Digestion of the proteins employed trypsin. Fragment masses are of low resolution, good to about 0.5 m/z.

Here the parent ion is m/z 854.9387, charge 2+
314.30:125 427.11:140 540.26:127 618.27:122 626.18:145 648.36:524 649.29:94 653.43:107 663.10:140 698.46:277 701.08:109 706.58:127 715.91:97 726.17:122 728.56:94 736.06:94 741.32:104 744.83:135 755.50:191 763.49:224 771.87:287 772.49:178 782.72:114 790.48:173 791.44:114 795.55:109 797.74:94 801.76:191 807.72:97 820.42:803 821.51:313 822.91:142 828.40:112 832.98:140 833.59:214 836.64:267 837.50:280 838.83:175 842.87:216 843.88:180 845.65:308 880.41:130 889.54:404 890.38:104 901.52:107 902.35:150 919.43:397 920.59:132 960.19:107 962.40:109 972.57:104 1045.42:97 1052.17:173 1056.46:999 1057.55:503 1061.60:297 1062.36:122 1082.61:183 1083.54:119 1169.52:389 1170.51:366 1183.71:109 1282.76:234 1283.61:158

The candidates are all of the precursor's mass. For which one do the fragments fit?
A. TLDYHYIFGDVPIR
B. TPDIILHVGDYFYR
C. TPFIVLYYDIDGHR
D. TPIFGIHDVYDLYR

B, that is, TPDIILHVGDYFYR.

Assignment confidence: very strong
Ions assigned: {"314.30": "b3", "427.11": "b4", "540.26": "b5", "648.36": "y4", "649.29": "y4 iso1", "653.43": "b6", "698.46": "y11²⁺", "763.49": "y5", "772.49": "b7-H2O", "790.48": "b7", "791.44": "b7 iso1", "820.42": "y6", "821.51": "y6 iso1", "845.65": "precursor-H2O²⁺", "889.54": "b8", "890.38": "b8 iso1", "919.43": "y7", "920.59": "y7 iso1", "1056.46": "y8", "1057.55": "y8 iso1", "1061.60": "b10", "1169.52": "y9", "1282.76": "y10", "1283.61": "y10 iso1"}